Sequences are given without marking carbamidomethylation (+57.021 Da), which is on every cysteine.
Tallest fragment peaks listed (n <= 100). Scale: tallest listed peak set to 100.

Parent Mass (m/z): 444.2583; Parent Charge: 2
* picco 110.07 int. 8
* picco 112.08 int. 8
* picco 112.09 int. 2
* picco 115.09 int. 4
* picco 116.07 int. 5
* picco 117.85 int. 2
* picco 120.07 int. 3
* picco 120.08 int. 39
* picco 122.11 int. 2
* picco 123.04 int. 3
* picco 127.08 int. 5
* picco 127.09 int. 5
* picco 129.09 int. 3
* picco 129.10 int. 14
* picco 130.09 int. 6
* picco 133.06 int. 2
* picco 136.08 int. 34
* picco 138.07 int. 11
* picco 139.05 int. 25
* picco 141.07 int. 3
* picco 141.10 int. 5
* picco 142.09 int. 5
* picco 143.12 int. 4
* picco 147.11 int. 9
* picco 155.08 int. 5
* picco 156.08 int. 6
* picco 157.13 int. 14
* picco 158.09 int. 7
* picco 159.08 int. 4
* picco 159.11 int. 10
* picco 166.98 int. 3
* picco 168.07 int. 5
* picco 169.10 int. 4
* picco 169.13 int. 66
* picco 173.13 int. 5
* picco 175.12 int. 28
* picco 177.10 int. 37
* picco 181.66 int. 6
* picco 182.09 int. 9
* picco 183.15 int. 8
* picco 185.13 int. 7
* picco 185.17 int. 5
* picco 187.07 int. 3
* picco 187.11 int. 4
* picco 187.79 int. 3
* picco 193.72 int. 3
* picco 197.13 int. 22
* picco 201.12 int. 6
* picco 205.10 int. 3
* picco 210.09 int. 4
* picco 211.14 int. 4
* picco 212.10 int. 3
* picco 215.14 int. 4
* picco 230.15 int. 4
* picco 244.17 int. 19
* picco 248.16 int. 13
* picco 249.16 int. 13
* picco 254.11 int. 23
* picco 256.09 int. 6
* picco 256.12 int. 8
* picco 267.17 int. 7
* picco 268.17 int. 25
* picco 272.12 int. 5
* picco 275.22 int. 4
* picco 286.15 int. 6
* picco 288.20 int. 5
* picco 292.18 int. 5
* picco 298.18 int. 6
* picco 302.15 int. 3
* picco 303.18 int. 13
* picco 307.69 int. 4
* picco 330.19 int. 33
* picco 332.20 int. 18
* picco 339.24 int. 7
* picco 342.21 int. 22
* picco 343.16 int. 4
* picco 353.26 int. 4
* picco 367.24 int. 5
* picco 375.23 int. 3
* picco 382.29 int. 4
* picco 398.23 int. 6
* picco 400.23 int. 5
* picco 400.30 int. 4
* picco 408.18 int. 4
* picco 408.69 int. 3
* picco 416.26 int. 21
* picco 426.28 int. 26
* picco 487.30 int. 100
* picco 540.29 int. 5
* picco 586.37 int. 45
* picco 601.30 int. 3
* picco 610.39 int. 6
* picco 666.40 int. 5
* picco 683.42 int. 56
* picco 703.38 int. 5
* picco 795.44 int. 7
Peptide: GFPVALGAR
Confidence: 99%
Competing matches: n/a
Calculated monoisotopic mass: 886.5025 Da; Mass error: -0.5 ppm; Intensity explained: 39%; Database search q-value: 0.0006; Precursor neutral mass: 886.502 Da
Marked peaks: 112.09: Imm-R-NH3 | 120.08: Imm-F | 158.09: y1-NH3 | 175.12: y1 | 177.10: a2 | 205.10: b2 | 268.17: internal-PVA | 286.15: y3-NH3 | 302.15: b3 | 303.18: y3 | 342.21: y7(2+) | 416.26: y4 | 487.30: y5 | 586.37: y6 | 666.40: y7-NH3 | 683.42: y7

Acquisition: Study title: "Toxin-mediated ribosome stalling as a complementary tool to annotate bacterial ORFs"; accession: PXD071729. The sample under study is from Mycobacterium tuberculosis H37Rv. Peptides were produced with trypsin as the protease. Acquisition instrument: Orbitrap Eclipse.